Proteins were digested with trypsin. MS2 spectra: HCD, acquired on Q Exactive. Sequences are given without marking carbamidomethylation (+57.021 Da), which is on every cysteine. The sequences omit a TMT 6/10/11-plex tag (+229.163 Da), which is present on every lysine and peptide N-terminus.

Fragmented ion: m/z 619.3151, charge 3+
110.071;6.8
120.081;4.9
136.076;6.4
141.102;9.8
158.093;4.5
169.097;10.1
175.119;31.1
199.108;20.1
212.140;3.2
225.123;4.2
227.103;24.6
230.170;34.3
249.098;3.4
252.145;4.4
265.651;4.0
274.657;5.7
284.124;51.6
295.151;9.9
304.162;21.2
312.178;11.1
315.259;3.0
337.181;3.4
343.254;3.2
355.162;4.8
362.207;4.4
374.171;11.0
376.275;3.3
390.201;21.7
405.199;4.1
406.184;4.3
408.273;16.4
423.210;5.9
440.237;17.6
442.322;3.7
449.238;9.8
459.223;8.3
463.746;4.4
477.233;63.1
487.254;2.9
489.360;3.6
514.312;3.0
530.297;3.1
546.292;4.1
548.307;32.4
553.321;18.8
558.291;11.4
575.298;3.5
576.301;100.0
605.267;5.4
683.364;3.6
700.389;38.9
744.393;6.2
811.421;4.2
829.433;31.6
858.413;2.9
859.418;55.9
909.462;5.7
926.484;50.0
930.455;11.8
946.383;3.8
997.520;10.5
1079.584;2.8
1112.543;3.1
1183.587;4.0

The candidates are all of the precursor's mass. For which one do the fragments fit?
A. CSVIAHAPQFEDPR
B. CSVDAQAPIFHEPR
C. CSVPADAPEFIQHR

Option C: CSVPADAPEFIQHR. Matches among the b and y ions: 5 for A, 4 for B and 17 for C.

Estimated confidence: 99%
Fragment annotation:
m/z 175.12: y_1
m/z 312.18: y_2
m/z 440.24: y_3
m/z 553.32: y_4
m/z 700.39: y_5
m/z 829.43: y_6
m/z 926.48: y_7
m/z 463.75: y_7^2
m/z 997.52: y_8
m/z 1112.54: y_9
m/z 1183.59: y_10
m/z 390.20: b_1
m/z 477.23: b_2
m/z 576.30: b_3
m/z 744.39: b_5
m/z 859.42: b_6
m/z 930.46: b_7
m/z 158.09: y_1-17
m/z 295.15: y_2-17
m/z 423.21: y_3-17
m/z 683.36: y_5-17
m/z 811.42: y_6-18
m/z 909.46: y_7-17
m/z 459.22: b_2-18
m/z 558.29: b_3-18
m/z 362.21: a_1
m/z 449.24: a_2
m/z 548.31: a_3
m/z 141.10: internal PA-28
m/z 169.10: internal PA
m/z 199.11: internal PE-28
m/z 227.10: internal PE
m/z 284.12: internal PAD
m/z 355.16: internal PADA
m/z 374.17: internal PEF
m/z 487.25: internal PEFI
m/z 110.07: Imm-H
m/z 120.08: Imm-F
m/z 230.17: tag ion